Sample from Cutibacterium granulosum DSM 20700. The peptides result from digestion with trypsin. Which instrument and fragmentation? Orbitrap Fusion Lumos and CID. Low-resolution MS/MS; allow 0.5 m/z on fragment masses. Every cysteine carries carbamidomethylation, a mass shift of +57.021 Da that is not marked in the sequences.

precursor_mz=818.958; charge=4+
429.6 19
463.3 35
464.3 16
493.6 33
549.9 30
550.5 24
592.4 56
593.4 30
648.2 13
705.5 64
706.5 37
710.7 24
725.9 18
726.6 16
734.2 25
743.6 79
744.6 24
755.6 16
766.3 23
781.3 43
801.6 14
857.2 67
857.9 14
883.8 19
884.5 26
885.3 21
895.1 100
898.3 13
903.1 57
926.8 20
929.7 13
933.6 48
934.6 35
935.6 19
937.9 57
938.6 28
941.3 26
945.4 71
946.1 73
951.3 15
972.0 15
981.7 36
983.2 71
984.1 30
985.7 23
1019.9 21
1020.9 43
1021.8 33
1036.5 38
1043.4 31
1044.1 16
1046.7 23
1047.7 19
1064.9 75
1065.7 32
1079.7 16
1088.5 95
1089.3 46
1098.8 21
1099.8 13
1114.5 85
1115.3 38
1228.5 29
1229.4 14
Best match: LHAIPVLLQLPVGAEDKFEGVIDLIEMNAK [confident, 99%]
Mods: none | Explained intensity: 44% | Neutral mass: 3271.803 Da | Order taken from the database: L1-L8, P11-K17, M27-K30
Ions assigned:
* 429.6 = b8²⁺
* 463.3 = y4
* 493.6 = b9²⁺
* 549.9 = b10²⁺
* 592.4 = y5
* 648.2 = b12²⁺ or b18³⁺
* 705.5 = y6
* 706.5 = y6 isotope
* 725.9 = y20³⁺
* 726.6 = b7-H2O
* 857.2 = b24³⁺
* 898.3 = b17²⁺
* 933.6 = y8
* 934.6 = y8 isotope
* 937.9 = b26³⁺
* 972.0 = b18²⁺
* 985.7 = b9
* 1036.5 = b19²⁺
* 1046.7 = y9
* 1047.7 = y9 isotope
* 1064.9 = b20²⁺
* 1088.5 = y20²⁺
* 1098.8 = b10
* 1099.8 = b10 isotope
* 1114.5 = b21²⁺
* 1228.5 = b23²⁺